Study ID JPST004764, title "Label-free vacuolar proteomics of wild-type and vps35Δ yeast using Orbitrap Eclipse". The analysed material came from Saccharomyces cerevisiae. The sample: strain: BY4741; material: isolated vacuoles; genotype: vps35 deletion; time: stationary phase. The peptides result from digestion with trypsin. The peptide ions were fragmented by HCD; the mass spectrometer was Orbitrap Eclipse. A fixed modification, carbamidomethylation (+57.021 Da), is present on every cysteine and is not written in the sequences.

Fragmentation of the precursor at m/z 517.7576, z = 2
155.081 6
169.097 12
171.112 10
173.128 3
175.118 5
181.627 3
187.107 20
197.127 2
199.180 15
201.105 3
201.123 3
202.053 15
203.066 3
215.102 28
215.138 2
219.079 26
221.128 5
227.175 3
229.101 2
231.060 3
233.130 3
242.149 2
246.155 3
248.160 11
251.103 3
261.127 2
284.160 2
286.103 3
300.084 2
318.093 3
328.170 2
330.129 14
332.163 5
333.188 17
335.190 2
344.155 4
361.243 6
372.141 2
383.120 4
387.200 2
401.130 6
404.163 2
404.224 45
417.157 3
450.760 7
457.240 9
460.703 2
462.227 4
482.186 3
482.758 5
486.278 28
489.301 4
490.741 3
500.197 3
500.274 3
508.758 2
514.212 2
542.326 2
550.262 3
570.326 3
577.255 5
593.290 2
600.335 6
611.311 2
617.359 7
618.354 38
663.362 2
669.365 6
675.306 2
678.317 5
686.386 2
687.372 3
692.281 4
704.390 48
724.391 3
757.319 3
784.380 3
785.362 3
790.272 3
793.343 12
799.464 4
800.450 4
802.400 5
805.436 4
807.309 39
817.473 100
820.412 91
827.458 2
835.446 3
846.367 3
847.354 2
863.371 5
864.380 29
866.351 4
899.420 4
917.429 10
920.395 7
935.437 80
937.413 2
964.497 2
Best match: VDDSTLASAR, 0.99
Modified residues: none
Elemental formula: C41H71N13O18
Error: -3.2 ppm
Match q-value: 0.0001
From protein: Autophagy-related protein 22 (ATG22, P25568)
Organism: Saccharomyces cerevisiae
Neutral mass: 1033.501 Da
Explained peaks:
* 175.12 = y1+
* 187.11 = a2+
* 215.10 = b2+
* 246.16 = y2+
* 300.08 = internal DDS-H2O
* 318.09 = internal DDS
* 330.13 = b3+
* 333.19 = y3+
* 387.20 = y4-NH3+
* 404.22 = y4+
* 417.16 = b4+
* 500.20 = b5-H2O+
* 508.76 = prec-H2O++
* 618.35 = y6+
* 687.37 = y7-H2O+
* 802.40 = y8-H2O+
* 820.41 = y8+
* 917.43 = y9-H2O+
* 935.44 = y9+
Further peaks fit a co-eluting peptide: AM(+15.99)LSQQITK (2+, m/z 518.28): b2+ 219.08, y2+ 248.16, b3+ 332.16, y3+ 361.24, y4+ 489.30, y5+ 617.36, b6+ 675.31, y6+ 704.39, y7+ 817.47